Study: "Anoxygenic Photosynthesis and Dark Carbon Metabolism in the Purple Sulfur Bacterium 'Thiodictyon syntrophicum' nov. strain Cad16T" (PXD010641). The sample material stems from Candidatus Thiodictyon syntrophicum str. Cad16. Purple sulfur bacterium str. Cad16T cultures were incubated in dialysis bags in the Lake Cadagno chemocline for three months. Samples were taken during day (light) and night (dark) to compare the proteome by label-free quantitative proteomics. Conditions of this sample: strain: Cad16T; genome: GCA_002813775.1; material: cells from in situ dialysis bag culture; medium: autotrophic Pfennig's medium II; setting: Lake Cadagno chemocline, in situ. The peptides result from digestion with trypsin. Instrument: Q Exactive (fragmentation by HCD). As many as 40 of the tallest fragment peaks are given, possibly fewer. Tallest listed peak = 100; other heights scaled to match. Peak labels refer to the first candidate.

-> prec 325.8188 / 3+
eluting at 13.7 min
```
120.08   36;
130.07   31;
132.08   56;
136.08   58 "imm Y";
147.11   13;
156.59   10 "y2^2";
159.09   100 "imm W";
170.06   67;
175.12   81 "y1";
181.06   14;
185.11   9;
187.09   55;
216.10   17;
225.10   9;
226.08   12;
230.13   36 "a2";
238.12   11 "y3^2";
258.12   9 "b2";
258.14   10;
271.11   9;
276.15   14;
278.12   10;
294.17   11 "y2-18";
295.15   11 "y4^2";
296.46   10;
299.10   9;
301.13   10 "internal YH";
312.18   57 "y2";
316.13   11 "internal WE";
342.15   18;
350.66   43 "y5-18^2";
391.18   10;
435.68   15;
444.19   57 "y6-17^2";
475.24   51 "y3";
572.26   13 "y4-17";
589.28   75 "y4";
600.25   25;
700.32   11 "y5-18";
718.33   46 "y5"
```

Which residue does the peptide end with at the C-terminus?
That is arginine (R).

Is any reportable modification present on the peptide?
No, nothing to report.

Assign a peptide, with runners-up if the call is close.
AWENYHR
Confidence: high

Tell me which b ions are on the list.
b2.

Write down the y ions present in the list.
y1, y2, y3, y4 and y5.

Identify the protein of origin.
Adenylyl-sulfate reductase subunit alpha (THSYN_16400, A0A2K8UBE1), residues 600 to 606.